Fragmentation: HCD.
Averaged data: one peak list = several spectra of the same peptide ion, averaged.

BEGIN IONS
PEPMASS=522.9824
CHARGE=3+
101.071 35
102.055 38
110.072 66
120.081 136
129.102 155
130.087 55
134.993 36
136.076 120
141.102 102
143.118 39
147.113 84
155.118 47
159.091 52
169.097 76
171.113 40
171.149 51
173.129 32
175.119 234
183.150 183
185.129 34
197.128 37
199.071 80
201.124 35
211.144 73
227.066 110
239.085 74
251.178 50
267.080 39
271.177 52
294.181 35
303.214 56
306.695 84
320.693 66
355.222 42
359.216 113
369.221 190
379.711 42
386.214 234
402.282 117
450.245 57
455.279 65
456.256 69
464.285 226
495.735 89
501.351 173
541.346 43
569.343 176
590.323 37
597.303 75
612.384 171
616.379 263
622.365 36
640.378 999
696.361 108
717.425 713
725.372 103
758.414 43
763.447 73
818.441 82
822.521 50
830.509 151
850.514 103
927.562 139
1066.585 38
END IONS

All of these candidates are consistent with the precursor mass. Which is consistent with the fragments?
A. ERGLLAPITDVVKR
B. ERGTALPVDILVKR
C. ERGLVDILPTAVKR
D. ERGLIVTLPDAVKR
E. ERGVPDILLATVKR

Candidate A. Number of matched b and y ions: 18 for A, 4 for B, 4 for C, 5 for D and 3 for E.

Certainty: 99%
Fragment assignments: 102.055 is a1, 141.102 is internal-AP-CO, 143.118 is internal-GL-CO, 169.097 is internal-AP, 171.113 is internal-GL, 175.119 is y1, 183.150 is internal-PI-CO, 185.129 is internal-LA, 211.144 is internal-PI, 251.178 is y4^2, 303.214 is y2, 320.693 is b6^2, 359.216 is y6^2, 369.221 is b7^2, 402.282 is y3, 455.279 is y8-H2O^2, 456.256 is b4, 464.285 is y8^2, 501.351 is y4, 541.346 is a5, 569.343 is b5, 612.384 is a6, 616.379 is y5, 622.365 is b6-H2O, 640.378 is b6, 717.425 is y6, 822.521 is a8, 830.509 is y7, 850.514 is b8, 927.562 is y8, 1066.585 is b10